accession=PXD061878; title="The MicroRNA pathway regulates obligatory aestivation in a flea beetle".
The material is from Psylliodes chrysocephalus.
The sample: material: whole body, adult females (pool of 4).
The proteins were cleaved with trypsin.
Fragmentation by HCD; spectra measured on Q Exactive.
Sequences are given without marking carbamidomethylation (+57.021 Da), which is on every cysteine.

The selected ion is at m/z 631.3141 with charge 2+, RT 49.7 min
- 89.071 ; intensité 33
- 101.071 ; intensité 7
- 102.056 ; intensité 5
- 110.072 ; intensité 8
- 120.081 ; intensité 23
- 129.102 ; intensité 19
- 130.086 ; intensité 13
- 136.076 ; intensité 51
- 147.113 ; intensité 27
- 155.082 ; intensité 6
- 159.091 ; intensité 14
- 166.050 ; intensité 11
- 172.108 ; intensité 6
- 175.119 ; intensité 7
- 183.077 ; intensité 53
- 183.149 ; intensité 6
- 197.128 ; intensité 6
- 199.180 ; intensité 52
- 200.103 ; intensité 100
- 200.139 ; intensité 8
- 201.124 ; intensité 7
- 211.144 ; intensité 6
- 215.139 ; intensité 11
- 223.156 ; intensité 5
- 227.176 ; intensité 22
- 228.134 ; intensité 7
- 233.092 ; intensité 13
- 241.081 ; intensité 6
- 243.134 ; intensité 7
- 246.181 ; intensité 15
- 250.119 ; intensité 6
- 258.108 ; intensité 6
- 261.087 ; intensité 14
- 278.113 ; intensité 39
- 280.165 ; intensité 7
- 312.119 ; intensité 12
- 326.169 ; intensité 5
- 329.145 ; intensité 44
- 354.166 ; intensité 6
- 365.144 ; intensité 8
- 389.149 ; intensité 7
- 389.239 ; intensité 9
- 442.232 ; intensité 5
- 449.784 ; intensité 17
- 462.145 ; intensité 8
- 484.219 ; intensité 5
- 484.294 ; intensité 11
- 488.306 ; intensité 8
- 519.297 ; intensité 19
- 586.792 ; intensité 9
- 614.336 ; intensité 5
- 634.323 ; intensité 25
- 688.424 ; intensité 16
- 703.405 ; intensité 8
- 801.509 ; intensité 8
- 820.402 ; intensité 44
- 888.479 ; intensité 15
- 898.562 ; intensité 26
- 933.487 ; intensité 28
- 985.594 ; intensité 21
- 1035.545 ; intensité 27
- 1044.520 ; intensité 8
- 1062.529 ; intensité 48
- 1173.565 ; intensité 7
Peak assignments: 147.113 -> y1; 246.181 -> y2; 519.297 -> y4; 634.323 -> y5; 820.402 -> y6; 933.487 -> y7; 1062.529 -> y8; 200.103 -> b2; 329.145 -> b3; 442.232 -> b4; 129.102 -> y1-H2O; 130.086 -> y1-NH3; 1044.520 -> y8-H2O; 1173.565 -> y9-NH3; 586.792 -> y9-H2O^2+; 183.077 -> b2-NH3; 312.119 -> b3-NH3; 172.108 -> a2; 215.139 -> int(EL-CO); 243.134 -> int(EL); 258.108 -> int(QE); 389.149 -> int(DCI); 462.145 -> int(WDC); 101.071 -> immonium Q; 102.056 -> immonium E; 159.091 -> immonium W
Best hit: AQELWDCIVK
P(correct): 99%
Modifications: only the fixed ones
Elemental formula: C56H88N14O17S
Calculated monoisotopic mass: 1260.6173 Da
Matched intensity: 50%
Species: Psylliodes chrysocephalus
Neutral mass: 1260.614 Da
Order taken from the database: A1-Q2, C7-I8